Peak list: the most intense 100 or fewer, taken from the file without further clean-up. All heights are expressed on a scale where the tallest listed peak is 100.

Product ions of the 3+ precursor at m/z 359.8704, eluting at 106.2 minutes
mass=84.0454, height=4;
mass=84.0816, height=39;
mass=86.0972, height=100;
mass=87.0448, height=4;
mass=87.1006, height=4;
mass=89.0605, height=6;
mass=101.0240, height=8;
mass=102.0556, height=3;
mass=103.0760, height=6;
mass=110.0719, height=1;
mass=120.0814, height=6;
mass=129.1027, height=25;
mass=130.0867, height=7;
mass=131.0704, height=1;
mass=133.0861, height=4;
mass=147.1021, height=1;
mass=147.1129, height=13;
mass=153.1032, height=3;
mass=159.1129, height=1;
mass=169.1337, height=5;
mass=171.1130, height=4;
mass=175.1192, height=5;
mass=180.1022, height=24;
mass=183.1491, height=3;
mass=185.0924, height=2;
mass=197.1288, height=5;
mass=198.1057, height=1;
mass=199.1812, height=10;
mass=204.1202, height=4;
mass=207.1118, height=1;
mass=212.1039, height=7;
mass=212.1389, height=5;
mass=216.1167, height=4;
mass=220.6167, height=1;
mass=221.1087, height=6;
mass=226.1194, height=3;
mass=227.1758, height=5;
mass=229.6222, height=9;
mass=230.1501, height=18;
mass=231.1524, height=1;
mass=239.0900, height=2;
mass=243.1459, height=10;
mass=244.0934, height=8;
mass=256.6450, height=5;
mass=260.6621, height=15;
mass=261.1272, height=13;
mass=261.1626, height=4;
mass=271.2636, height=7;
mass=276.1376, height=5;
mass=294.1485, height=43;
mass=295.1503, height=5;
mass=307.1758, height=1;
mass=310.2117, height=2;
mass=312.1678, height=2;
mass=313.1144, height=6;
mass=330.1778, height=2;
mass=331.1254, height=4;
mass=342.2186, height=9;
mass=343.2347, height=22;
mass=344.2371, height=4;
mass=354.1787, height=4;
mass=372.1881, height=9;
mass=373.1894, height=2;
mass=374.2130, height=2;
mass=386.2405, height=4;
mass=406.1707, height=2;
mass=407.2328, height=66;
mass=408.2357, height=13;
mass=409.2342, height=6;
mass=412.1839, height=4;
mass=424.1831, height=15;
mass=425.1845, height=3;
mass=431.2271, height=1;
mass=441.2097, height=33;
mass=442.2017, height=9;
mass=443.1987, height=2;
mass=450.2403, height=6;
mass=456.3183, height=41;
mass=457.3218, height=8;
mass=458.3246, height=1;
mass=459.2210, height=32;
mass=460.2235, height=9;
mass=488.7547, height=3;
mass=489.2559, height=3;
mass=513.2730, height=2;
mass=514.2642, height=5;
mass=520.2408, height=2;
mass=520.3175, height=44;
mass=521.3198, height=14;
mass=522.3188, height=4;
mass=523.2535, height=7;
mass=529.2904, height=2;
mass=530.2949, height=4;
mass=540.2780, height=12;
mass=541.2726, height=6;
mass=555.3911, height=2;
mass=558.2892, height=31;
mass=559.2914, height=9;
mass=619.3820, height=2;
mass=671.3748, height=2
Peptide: KNESVLLM[Oxidation]K [0.99]
Mods: oxidation on M8 | Calculated monoisotopic mass: 1076.5900 Da | Matched intensity: 76% | Cleavages seen: 7 of 8 | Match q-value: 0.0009 | Species: Helicobacter pylori | Neutral mass: 1076.589 Da
Fragment matches:
  86.0972 imm(L/I)
  407.2328 y3
  520.3175 y4
  294.1485 y2
  456.3183 y4-CH4SO
  84.0816 imm(K-NH3)
  441.2097 b4-H2O
  459.2210 b4
  558.2892 b5
  129.1027 y1-H2O
  343.2347 y3-CH4SO
  230.1501 y2-CH4SO
  260.6621 y4^2+
  521.3198 y4 13C
  147.1129 y1
  408.2357 y3 13C
  261.1272 internal-LM[Oxidation]
  540.2780 b5-H2O
  243.1459 b2
  199.1812 internal-LL-CO
  460.2235 b4 13C
  372.1881 b3
  559.2914 b5 13C
  457.3218 y4-CH4SO 13C
  244.0934 internal-NE
  130.0867 y1-NH3
  221.1087 b4-H2O^2+
  313.1144 internal-NES-H2O
  227.1758 internal-LL
  276.1376 y2-H2O
  295.1503 y2 13C
  84.0454 imm(E-H2O)
  354.1787 b3-H2O
  261.1626 y4^2+ 13C
  87.1006 imm(L/I) 13C
  530.2949 a5
  331.1254 internal-NES
  204.1202 y3^2+
  344.2371 y3-CH4SO 13C
  522.3188 y4 13C2
  102.0556 imm(E)
  226.1194 b2-NH3
  374.2130 internal-LLM[Oxidation]
  373.1894 b3 13C
  671.3748 b6
  619.3820 y5
  555.3911 y5-CH4SO
  458.3246 y4-CH4SO 13C2
  431.2271 a4
  231.1524 y2-CH4SO 13C

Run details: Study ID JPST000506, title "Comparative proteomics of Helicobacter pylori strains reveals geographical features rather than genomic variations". Peptides were produced with trypsin as the protease.